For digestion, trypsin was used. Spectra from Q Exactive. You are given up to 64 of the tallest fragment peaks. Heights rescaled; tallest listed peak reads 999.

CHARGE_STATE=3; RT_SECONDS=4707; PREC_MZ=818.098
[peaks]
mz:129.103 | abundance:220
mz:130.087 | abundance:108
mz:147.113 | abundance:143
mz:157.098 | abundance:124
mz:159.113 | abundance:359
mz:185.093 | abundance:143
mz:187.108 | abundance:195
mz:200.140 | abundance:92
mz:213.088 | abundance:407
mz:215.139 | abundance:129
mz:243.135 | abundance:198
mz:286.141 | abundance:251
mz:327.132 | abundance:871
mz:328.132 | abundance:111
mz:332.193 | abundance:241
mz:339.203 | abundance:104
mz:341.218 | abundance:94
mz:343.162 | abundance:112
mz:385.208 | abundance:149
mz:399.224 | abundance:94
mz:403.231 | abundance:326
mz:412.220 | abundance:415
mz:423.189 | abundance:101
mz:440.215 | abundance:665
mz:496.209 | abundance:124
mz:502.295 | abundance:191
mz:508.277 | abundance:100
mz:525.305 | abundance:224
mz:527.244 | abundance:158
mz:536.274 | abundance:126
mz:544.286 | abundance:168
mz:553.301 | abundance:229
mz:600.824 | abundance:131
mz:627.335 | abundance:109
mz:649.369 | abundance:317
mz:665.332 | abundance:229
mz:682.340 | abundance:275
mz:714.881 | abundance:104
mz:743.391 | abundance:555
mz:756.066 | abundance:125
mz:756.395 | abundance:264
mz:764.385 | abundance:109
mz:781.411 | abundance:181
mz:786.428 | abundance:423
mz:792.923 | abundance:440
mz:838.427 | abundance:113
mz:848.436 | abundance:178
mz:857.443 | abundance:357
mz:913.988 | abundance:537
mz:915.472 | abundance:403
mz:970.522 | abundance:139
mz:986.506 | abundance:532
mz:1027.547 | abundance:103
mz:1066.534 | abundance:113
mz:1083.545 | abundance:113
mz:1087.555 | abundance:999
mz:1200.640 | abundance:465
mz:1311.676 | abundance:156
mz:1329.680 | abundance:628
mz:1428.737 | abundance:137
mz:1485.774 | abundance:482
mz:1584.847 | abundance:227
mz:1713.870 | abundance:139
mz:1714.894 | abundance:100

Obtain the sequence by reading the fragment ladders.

Precursor m/z 818.098, charge 3+, neutral mass 2451.272 Da.

Reading from the C-terminal end, the y series starts at water plus a proton (19.018):
y1 147.113: +128.095 = K
y3 332.193: +185.080 = a gap consistent with A + N, or G + Q
y4 403.231: +71.038 = A
y5 502.295: +99.064 = V
y6 649.369: +147.074 = F
y7 786.428: +137.059 = H
y8 915.472: +129.044 = E
y9 986.506: +71.034 = A
y10 1087.555: +101.049 = T
y11 1200.640: +113.085 = L/I
y12 1329.680: +129.040 = E
y13 1428.737: +99.057 = V
y14 1485.774: +57.037 = G
y15 1584.847: +99.073 = V
y16 1713.870: +129.023 = E
End of the y ladder to MH+: 738.41 = unidentified residues

Reading, N- to C-terminus: <738.41>EVGVELTAEHFVA<185.080>K (unresolved stretches are given as masses). L is written for L/I.

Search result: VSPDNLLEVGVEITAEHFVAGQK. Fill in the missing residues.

- VSPDNLL: calculated 738.391, observed 738.41
- GQ: calculated 185.080, observed 185.080
Peptide mass: 2451.265 Da (calculated).

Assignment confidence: 0.99
Ions assigned: 129.103: y1-H2O | 130.087: y1-NH3 | 147.113: y1 | 157.098: internal-VG | 159.113: a2 | 185.093: internal-SP | 187.108: b2 | 213.088: internal-PD | 215.139: internal-IT | 243.135: internal-LE | 286.141: internal-EVG | 327.132: internal-PDN | 332.193: y3 | 341.218: internal-NLL | 343.162: internal-DNL | 385.208: y7-NH3++ | 399.224: internal-LEVG | 403.231: y4 | 440.215: internal-PDNL | 496.209: b5-NH3 | 502.295: y5 | 544.286: y10++ | 553.301: internal-PDNLL | 600.824: y11++ | 649.369: y6 | 682.340: internal-PDNLLE | 714.881: y13++ | 743.391: y14++ | 756.066: y21+++ | 756.395: y21+++ iso1 | 786.428: y7 | 792.923: y15++ | 848.436: y16-H2O++ | 857.443: y16++ | 913.988: y17++ | 915.472: y8 | 970.522: y18++ | 986.506: y9 | 1027.547: y19++ | 1087.555: y10 | 1200.640: y11 | 1311.676: y12-H2O | 1329.680: y12 | 1428.737: y13 | 1485.774: y14 | 1584.847: y15 | 1713.870: y16